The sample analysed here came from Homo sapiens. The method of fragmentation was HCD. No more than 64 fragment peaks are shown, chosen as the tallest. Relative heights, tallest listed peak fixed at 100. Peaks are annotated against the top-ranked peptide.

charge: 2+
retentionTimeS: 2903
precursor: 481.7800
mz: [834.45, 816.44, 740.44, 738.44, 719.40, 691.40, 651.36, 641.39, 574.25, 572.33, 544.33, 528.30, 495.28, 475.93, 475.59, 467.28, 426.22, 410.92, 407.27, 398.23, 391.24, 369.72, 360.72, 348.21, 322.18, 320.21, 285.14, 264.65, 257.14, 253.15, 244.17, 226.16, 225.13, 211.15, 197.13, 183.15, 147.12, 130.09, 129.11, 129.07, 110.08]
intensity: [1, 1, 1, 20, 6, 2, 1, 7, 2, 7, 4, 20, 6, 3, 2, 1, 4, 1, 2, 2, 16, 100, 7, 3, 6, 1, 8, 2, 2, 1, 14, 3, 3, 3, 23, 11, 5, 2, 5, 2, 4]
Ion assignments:
H immonium 110.08
y1-NH3 130.09
y1 147.12
IP-CO internal 183.15
a2 197.13
IP internal 211.15
b2 225.13
y2-H2O 226.16
y2 244.17
HF-CO internal 257.14
y4^2 264.65
HF internal 285.14
b3 322.18
PIH internal 348.21
y6^2 369.72
y3 391.24
IHF internal 398.23
PIHF internal 495.28
y4 528.30
a5 544.33
b5 572.33
y5 641.39
b6 719.40
y6 738.44
Ranked matches: {"(-17.03)-QIPIHFPK": "99%"}
Modifications: cyclisation to pyroglutamate on the N-terminus | Precursor error: +7.2 ppm | Protein match: Glutathione S-transferase kappa 1 (GSTK1, Q9Y2Q3) | Protein positions: 78-85 | Organism: Homo sapiens | Observed mass: 961.545 Da